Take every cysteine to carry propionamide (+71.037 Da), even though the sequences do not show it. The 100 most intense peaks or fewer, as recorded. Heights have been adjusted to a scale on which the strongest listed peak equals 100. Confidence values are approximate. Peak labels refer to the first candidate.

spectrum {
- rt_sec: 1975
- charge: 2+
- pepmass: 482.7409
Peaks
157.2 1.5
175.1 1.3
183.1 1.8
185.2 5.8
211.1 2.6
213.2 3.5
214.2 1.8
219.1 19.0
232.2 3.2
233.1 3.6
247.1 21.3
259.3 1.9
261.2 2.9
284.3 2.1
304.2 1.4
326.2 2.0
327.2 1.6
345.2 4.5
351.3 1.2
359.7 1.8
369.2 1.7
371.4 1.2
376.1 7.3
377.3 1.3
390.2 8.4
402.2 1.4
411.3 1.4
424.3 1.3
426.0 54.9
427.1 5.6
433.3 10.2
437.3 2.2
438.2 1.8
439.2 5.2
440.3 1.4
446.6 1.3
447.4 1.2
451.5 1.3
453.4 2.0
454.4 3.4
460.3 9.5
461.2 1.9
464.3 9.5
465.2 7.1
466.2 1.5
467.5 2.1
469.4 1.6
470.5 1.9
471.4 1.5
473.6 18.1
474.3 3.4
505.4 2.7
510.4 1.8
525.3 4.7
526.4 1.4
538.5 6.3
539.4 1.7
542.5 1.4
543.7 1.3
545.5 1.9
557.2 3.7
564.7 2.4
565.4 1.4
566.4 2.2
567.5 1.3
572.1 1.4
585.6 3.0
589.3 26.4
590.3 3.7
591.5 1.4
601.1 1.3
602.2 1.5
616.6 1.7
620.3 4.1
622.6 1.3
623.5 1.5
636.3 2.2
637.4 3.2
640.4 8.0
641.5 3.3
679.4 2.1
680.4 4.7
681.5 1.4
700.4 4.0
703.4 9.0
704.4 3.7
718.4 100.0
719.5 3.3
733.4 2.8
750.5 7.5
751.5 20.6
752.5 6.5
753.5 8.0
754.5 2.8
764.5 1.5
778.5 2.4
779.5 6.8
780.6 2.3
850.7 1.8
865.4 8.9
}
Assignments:
232.2	y2 +GR
345.2	y3 +L
460.3	y4 +D
589.3	y5 +E
718.4	y6 +E
865.4	y7 +F
433.3	y7^2+
247.1	b2 +VF
376.1	b3 +E
620.3	b5 +ED
733.4	b6 +L
700.4	y6-H2O
219.1	a2
473.6	precursor-H2O^2+
461.2	y4 M+1
590.3	y5 M+1
719.5	y6 M+1
Ranking:
1) VFEEDLGR | secure, 99%
PTMs: none
Error: +1.1 ppm
Share of listed intensity explained: 45%
Backbone bonds with an ion: 6 of 7
Measured neutral mass: 963.467 Da
Order taken from the database: G7-R8

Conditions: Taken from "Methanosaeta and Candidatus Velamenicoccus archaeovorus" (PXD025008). Enzyme used for proteolysis: trypsin. Recorded with CID fragmentation (instrument: LTQ Orbitrap Velos). Fragment masses are of low resolution, good to about 0.5 m/z.